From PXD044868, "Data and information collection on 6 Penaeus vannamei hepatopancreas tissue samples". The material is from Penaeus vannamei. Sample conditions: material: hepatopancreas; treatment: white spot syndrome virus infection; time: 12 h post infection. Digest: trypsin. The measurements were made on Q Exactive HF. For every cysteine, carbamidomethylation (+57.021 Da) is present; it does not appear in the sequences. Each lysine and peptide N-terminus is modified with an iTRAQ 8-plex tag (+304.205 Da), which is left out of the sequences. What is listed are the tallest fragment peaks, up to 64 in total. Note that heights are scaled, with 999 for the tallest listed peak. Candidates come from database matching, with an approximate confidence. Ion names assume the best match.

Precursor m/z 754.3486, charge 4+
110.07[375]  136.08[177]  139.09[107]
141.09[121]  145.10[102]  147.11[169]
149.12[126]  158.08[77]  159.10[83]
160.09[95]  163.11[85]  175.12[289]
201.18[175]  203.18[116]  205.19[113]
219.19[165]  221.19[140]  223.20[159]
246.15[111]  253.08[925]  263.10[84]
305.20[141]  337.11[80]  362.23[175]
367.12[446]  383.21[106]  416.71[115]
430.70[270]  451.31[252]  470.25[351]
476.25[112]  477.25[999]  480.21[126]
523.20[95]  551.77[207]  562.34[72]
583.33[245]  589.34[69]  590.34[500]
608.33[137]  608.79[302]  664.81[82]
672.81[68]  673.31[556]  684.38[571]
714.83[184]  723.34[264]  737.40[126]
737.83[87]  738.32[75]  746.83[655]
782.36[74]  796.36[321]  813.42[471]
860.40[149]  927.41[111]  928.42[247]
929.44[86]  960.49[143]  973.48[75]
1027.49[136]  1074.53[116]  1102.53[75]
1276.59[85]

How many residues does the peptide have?
The peptide is 23 residues long.

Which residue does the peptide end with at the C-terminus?
R, that is, arginine.

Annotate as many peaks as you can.
746.83: b10++ | 684.38: y6+ | 673.31: b9++ | 813.42: y7+ | 110.07: imm. H | 470.25: y4+ | 796.36: b11++ | 608.79: b8++ | 175.12: y1+ | 430.70: b5++ | 723.34: b4+ | 583.33: y5+ | 551.77: b7++ | 860.40: b5+ | 960.49: y8+ | 1074.53: y9+ | 246.15: y2+ | 927.41: b13++ | 383.21: y3+ | 737.83: b10-H2O++ | 1276.59: y11+ | 263.10: internal FD | 973.48: b6+ | 738.32: b10-NH3++ | 1102.53: b7+

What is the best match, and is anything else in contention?
STDDHLENEM(+15.99)VFDSNFETLSHAR
Est. probability: 0.99
Lower-ranked matches: n/a

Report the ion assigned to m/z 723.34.
Ion: b4+. m/z: 723.34. Corresponds to the first 4 residues (STDD), charge 1+.